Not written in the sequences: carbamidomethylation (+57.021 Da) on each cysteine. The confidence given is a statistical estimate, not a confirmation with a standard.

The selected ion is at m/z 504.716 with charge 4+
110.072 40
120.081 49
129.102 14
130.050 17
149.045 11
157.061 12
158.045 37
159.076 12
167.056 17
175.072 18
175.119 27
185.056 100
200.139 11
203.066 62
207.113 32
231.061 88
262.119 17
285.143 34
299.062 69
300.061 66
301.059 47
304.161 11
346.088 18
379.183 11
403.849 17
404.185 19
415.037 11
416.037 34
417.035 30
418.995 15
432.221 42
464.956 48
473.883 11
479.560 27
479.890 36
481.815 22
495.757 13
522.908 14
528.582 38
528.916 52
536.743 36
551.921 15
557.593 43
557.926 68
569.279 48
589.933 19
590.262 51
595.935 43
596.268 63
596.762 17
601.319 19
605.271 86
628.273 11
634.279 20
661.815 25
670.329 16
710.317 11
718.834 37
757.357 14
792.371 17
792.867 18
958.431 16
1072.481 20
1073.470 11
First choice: DDDSFNLHNSNSTHQER
Probability: 0.99
PTMs: none; Monoisotopic mass: 2014.8365 Da; Backbone bonds with an ion: 15 of 16; Species: Homo sapiens; Precursor neutral mass: 2014.835 Da
Peaks accounted for: 110.072 -> imm. H; 120.081 -> imm. F; 175.119 -> y1; 203.066 -> a2; 231.061 -> b2; 262.119 -> internal FN; 285.143 -> y4 2+; 304.161 -> y2; 346.088 -> b3; 379.183 -> y6 2+; 403.849 -> y10 3+; 404.185 -> y10 3+ 13C; 432.221 -> y3; 479.560 -> y12 3+; 479.890 -> y12 3+ 13C; 528.582 -> y13 3+; 528.916 -> y13 3+ 13C; 536.743 -> y9 2+; 557.593 -> y14 3+; 557.926 -> y14 3+ 13C; 569.279 -> y4; 595.935 -> y15 3+; 596.268 -> y10-H2O 2+; 596.762 -> y10-NH3 2+; 605.271 -> y10 2+; 634.279 -> y16 3+; 661.815 -> y11 2+; 670.329 -> y5; 710.317 -> y12-NH3 2+; 718.834 -> y12 2+; 757.357 -> y6; 792.371 -> y13 2+; 792.867 -> y13 2+ 13C; 958.431 -> y8; 1072.481 -> y9

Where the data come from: Organism(s): Homo sapiens. The protease used was trypsin. Fragmentation technique: HCD.